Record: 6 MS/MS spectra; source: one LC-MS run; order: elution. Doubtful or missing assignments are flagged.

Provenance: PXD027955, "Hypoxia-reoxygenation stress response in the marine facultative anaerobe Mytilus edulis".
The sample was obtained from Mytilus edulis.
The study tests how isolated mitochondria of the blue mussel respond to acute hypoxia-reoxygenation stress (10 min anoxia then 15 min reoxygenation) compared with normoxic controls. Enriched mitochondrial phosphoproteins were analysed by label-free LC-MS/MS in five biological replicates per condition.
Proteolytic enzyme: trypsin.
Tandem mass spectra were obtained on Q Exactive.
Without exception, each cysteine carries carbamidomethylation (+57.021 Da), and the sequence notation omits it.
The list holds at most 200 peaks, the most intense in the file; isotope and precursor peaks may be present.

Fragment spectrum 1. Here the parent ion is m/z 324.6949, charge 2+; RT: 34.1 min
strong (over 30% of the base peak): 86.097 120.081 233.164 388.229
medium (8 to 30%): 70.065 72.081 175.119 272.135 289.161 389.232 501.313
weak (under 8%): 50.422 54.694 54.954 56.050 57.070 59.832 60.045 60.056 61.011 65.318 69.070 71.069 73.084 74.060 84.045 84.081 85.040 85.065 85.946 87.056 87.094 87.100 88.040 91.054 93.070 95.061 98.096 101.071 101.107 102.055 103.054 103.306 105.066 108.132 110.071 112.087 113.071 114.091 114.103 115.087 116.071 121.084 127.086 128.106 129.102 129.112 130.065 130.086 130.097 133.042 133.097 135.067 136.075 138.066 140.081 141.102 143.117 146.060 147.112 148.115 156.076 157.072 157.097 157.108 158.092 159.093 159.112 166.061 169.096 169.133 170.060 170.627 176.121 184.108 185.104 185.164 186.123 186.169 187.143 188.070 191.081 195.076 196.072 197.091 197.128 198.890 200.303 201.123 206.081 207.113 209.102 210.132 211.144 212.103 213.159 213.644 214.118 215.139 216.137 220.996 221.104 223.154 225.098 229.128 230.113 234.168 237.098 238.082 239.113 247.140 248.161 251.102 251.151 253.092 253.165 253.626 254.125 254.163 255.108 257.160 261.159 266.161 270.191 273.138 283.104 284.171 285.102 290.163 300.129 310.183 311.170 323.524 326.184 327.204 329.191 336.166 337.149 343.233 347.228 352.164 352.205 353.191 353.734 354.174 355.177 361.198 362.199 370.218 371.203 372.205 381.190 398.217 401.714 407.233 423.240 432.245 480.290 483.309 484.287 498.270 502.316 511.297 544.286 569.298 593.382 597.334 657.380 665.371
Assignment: unassigned

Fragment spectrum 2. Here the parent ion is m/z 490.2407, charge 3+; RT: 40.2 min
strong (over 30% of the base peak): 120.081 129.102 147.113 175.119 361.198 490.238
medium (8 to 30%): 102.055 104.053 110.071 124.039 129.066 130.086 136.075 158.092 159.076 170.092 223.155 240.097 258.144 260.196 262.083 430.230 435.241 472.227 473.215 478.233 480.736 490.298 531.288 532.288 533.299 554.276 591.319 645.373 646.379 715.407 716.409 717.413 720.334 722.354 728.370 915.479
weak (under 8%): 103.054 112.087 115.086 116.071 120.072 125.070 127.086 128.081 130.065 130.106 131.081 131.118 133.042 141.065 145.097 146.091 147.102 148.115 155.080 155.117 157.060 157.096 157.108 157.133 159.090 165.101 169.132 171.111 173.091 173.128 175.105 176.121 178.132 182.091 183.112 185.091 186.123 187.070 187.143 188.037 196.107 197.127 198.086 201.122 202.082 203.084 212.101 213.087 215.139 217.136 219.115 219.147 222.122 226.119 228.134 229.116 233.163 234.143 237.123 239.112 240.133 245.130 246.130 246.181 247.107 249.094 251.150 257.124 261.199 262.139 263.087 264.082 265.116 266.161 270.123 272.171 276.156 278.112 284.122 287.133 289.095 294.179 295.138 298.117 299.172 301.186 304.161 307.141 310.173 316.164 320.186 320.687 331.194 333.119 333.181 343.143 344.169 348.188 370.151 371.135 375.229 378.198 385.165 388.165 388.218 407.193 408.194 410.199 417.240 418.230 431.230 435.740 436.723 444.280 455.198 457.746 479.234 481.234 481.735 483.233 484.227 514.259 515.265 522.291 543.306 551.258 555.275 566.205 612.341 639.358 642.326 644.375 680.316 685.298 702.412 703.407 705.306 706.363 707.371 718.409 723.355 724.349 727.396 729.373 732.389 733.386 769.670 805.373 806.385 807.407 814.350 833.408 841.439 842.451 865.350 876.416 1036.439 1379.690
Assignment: unassigned

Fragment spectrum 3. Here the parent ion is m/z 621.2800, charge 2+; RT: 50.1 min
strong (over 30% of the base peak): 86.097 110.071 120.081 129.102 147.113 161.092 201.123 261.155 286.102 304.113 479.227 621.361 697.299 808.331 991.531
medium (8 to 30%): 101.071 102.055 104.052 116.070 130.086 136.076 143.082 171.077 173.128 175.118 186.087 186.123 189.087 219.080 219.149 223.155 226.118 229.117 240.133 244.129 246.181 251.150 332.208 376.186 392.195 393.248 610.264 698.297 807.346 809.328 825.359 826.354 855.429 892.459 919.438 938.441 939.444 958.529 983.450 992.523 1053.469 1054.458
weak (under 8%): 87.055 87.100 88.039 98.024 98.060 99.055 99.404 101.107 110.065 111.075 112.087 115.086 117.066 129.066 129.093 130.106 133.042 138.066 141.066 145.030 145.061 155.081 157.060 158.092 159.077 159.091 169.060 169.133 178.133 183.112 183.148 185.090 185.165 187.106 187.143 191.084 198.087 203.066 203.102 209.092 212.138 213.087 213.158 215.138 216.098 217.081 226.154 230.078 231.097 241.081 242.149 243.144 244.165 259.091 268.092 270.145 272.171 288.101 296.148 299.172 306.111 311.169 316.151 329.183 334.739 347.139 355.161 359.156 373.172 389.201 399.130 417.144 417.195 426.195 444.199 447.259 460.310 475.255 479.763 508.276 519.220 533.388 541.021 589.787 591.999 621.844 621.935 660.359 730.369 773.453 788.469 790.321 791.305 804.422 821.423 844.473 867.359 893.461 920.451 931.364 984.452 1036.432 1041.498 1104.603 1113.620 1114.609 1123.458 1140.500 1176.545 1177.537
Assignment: TSDISQTCSSR (35%); else something unlisted (65%)
Peaks accounted for: 175.118 (y1) | 610.264 (y5) | 825.359 (y7) | 938.441 (y8) | 1053.469 (y9) | 1140.500 (y10) | 189.087 (b2) | 304.113 (b3) | 417.195 (b4) | 158.092 (y1-NH3) | 807.346 (y7-H2O) | 808.331 (y7-NH3) | 1036.432 (y9-NH3) | 1123.458 (y10-NH3) | 171.077 (b2-H2O) | 286.102 (b3-H2O) | 161.092 (a2) | 316.151 (int SDI) | 329.183 (int ISQ) | 86.097 (immonium L/I) | 88.039 (immonium D) | 101.071 (immonium Q) | 112.087 (immonium R-NH3) | 133.042 (immonium C(cam)) | 87.100 (immonium L/I iso1) | 809.328 (y7-NH3 iso1) | 939.444 (y8 iso1)

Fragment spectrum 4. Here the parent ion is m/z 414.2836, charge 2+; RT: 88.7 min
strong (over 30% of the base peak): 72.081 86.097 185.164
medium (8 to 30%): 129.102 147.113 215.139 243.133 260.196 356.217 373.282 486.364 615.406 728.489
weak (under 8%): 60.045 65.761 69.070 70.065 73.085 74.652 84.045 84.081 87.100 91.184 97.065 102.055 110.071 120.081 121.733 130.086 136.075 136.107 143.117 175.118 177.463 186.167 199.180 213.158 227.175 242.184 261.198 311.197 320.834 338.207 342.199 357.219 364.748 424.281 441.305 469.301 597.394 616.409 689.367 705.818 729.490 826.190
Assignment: VIELLLK (90%)
Formula: C40H74N8O10
Theoretical neutral mass: 826.5528 Da
Stretches of unproven order: none
Peaks accounted for: 147.113 (y1) | 260.196 (y2) | 373.282 (y3) | 486.364 (y4) | 615.406 (y5) | 728.489 (y6) | 364.748 (y6²⁺) | 213.158 (b2) | 342.199 (b3) | 129.102 (y1-H2O) | 130.086 (y1-NH3) | 242.184 (y2-H2O) | 597.394 (y5-H2O) | 185.164 (a2) | 199.180 (int LL-CO) | 215.139 (int IE-CO) | 227.175 (int LL) | 243.133 (int IE) | 338.207 (int IEL-H2O) | 356.217 (int IEL) | 469.301 (int IELL) | 72.081 (immonium V) | 84.045 (immonium E-H2O) | 84.081 (immonium K-NH3) | 86.097 (immonium L/I) | 102.055 (immonium E) | 73.085 (immonium V iso1) | 87.100 (immonium L/I iso1) | 186.167 (a2 iso1) | 261.198 (y2 iso1) | 357.219 (int IEL iso1) | 616.409 (y5 iso1) | 729.490 (y6 iso1)

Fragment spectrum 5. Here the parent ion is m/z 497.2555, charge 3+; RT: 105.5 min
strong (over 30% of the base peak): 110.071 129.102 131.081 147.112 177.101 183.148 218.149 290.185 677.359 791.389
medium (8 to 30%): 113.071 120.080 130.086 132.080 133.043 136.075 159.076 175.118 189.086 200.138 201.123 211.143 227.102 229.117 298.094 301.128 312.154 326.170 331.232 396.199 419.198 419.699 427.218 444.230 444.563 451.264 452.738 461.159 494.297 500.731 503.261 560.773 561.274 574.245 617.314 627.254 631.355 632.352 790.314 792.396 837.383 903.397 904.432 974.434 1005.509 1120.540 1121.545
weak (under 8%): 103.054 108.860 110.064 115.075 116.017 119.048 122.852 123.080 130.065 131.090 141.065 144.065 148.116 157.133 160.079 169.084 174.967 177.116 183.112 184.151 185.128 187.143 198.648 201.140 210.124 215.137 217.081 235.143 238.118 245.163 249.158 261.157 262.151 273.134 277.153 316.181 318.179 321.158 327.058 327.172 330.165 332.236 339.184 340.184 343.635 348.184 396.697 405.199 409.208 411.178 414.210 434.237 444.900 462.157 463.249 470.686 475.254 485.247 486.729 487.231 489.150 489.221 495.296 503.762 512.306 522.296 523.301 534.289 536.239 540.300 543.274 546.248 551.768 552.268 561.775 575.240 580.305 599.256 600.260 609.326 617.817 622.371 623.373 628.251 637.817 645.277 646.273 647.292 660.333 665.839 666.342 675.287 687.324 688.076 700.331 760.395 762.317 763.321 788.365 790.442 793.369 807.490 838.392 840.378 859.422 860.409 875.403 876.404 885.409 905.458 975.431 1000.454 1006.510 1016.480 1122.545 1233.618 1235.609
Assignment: unknown

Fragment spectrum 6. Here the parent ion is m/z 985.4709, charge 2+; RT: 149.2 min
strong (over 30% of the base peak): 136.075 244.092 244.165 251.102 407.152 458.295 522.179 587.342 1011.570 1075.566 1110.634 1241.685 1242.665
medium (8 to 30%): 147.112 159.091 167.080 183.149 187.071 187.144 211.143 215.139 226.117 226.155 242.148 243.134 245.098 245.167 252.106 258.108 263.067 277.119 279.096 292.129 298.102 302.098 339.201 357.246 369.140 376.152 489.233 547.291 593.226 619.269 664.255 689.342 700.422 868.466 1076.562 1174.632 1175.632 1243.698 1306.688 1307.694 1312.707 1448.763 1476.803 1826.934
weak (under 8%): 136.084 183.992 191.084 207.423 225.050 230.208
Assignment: DYQDAAMVDM(ox)ILETLPK selected as M+1 (90%)
Formula: C85H137N19O30S2
Theoretical neutral mass: 1967.9220 Da
Stretches of unproven order: D1-Y2, D9-I11
Peaks accounted for: 147.112 (y1) | 244.165 (y2) | 357.246 (y3) | 458.295 (y4) | 587.342 (y5) | 700.422 (y6) | 1075.566 (y9) | 1174.632 (y10) | 279.096 (b2) | 407.152 (b3) | 522.179 (b4) | 593.226 (b5) | 664.255 (b6) | 226.155 (y2-H2O) | 1011.570 (y9-CH4SO) | 1110.634 (y10-CH4SO) | 1312.707 (y12-CH4SO) | 251.102 (a2) | 183.149 (int LP-CO) | 187.071 (int DA) | 187.144 (int TL-CO) | 211.143 (int LP) | 215.139 (int TL) | 243.134 (int LE) | 244.092 (int QD) | 258.108 (int DAA) | 263.067 (int DM(ox)) | 292.129 (int YQ) | 376.152 (int DM(ox)I) | 489.233 (int DM(ox)IL) | 136.075 (immonium Y) | 245.098 (int QD iso1) | 245.167 (y2 iso1) | 252.106 (a2 iso1) | 1076.562 (y9 iso1) | 1175.632 (y10 iso1)